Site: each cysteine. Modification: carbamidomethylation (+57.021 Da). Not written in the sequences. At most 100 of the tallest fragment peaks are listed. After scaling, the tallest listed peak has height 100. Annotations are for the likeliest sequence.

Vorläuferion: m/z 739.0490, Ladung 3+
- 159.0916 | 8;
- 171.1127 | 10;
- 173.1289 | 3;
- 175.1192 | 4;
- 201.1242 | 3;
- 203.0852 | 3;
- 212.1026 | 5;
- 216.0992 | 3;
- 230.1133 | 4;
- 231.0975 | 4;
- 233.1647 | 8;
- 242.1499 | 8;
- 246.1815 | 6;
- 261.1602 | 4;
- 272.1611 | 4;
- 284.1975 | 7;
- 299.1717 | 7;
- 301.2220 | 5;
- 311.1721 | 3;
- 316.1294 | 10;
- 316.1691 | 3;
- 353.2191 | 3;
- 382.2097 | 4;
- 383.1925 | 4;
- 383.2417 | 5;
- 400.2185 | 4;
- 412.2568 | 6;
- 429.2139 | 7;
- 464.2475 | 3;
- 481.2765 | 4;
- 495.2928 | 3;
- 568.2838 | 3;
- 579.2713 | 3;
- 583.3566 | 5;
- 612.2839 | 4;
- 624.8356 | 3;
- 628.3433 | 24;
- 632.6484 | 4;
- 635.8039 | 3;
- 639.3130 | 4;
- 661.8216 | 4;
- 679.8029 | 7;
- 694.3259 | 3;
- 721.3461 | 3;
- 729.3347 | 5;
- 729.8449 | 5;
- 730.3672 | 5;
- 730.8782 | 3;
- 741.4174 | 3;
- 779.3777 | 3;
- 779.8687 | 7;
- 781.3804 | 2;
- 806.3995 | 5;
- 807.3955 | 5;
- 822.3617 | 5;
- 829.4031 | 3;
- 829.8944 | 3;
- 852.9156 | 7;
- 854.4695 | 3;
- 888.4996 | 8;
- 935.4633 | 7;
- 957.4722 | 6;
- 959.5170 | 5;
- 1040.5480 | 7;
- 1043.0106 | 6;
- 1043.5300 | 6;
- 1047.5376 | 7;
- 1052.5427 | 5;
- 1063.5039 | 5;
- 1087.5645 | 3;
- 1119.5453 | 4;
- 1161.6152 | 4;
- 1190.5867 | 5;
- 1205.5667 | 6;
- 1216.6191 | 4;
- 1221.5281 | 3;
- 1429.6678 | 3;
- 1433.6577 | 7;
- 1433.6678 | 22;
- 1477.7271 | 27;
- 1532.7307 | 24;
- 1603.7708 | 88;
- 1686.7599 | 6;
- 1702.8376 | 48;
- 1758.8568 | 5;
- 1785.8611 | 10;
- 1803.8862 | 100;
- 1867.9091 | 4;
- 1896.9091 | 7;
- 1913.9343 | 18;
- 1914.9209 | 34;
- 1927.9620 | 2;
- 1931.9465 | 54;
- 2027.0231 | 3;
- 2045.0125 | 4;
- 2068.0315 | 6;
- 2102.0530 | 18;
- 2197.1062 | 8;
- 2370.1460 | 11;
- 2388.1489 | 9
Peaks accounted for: 246.18 [y2], 383.24 [y3], 583.36 [y5], 1040.55 [y9], 635.80 [y11++], 1433.67 [y12], 1532.73 [y13], 1603.77 [y14], 1702.84 [y15], 1803.89 [y16], 1931.95 [y17], 2045.01 [y18], 2102.05 [y19], 171.11 [b2], 284.20 [b3], 412.26 [b4], 1785.86 [y16-H2O], 1913.93 [y17-H2O], 1914.92 [y17-NH3], 957.47 [y17-H2O++], 2027.02 [y18-H2O], 1043.01 [y19-NH3++], 495.29 [b5-H2O], 173.13 [int. TV-CO], 201.12 [int. TV], 212.10 [int. QT-H2O], 230.11 [int. QT], 242.15 [int. IQ], 272.16 [int. TVA], 299.17 [int. GIQ], 400.22 [int. GIQT]
Sequence: LGIQTVAVYS(fo)DADRDSLHVK (90%)
Modified residues: formylation on S10
Molecular formula: C96H155N27O33
Error: -1.3 ppm
Intensity explained: 59%
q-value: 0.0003
Measured neutral mass: 2214.125 Da

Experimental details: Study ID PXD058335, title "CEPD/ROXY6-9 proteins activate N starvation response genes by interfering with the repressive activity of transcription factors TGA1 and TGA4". This sample is of Arabidopsis thaliana origin. Digested with trypsin. The experiment used Q Exactive HF as its mass spectrometer. Note that fragments of known charge are reported as if singly charged.